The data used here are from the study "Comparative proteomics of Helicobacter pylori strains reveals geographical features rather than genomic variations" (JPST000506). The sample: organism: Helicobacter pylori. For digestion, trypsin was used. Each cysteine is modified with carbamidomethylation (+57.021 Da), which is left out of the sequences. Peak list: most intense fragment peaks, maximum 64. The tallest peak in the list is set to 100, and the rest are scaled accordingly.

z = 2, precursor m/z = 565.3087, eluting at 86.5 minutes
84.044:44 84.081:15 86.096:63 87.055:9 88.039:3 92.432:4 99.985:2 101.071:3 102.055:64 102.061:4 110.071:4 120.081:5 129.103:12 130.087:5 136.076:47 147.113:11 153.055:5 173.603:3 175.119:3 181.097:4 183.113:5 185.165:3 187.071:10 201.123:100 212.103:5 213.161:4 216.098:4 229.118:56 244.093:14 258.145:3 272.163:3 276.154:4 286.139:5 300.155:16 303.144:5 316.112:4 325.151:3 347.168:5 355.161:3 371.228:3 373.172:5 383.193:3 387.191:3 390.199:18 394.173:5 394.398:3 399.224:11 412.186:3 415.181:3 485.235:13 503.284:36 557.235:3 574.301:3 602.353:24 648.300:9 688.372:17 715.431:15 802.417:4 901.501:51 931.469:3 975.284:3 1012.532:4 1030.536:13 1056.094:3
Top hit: VEGEIVLNEK
Confidence: very strong, 99%
Modifications: none
Molecular formula: C49H84N12O18
Backbone bonds with an ion: 9 of 9
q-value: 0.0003
Protein: Bifunctional DNA-directed RNA polymerase subunit beta-beta' (rpoBC, O25806)
Residues: 652-661
Taxon: Helicobacter pylori
Order not shown by the fragments: none
Peak labels:
- 84.044: E-H2O immonium
- 84.081: K-NH3 immonium
- 86.096: L/I immonium
- 87.055: N immonium
- 102.055: E immonium
- 129.103: y1-H2O
- 130.087: y1-NH3
- 147.113: y1
- 185.165: internal IV-CO
- 187.071: internal EG
- 201.123: a2
- 213.161: internal IV
- 216.098: internal NE-CO
- 229.118: b2
- 244.093: internal NE
- 258.145: a3
- 276.154: y2
- 286.139: b3
- 300.155: internal GEI
- 316.112: internal EGE
- 373.172: y3-NH3
- 387.191: a4
- 390.199: y3
- 399.224: internal GEIV
- 415.181: b4
- 503.284: y4
- 602.353: y5
- 715.431: y6
- 901.501: y8
- 1012.532: y9-H2O
- 1030.536: y9